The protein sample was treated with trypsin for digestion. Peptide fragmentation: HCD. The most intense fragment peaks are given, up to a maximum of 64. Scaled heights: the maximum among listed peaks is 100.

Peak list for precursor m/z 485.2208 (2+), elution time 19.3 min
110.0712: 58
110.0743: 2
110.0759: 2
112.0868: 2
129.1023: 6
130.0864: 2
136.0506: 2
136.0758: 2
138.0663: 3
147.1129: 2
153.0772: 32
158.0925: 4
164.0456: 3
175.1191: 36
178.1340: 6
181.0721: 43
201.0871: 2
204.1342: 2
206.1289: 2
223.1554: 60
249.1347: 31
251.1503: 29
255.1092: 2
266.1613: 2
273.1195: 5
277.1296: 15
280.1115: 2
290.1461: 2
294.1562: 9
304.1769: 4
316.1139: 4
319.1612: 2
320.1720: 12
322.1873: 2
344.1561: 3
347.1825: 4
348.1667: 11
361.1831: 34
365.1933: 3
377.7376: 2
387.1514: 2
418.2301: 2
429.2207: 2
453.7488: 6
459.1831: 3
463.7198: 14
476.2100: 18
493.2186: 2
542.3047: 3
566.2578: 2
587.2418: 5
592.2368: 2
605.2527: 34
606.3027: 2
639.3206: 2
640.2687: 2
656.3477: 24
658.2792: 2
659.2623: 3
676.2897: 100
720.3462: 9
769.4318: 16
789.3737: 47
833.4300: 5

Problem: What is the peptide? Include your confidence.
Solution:
#1 (+43.01)-HIAEDADR [99%]

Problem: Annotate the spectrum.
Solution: [(110.0712, "imm H"), (112.0868, "imm R-NH3"), (153.0772, "a(1)"), (158.0925, "y(1)-NH3"), (175.1191, "y(1)"), (181.0721, "b(1)"), (201.0871, "int(AE)"), (266.1613, "a(2)"), (273.1195, "y(2)-NH3"), (290.1461, "y(2)"), (294.1562, "b(2)"), (316.1139, "int(AED)"), (344.1561, "y(3)-NH3"), (347.1825, "b(3)-H2O"), (361.1831, "y(3)"), (365.1933, "b(3)"), (387.1514, "int(AEDA)"), (459.1831, "y(4)-NH3"), (476.2100, "y(4)"), (587.2418, "y(5)-H2O"), (605.2527, "y(5)"), (658.2792, "y(6)-H2O"), (659.2623, "y(6)-NH3"), (676.2897, "y(6)"), (789.3737, "y(7)")]

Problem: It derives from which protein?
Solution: Tropomyosin alpha-1 chain (TPM1, P09493), residues 153 to 160.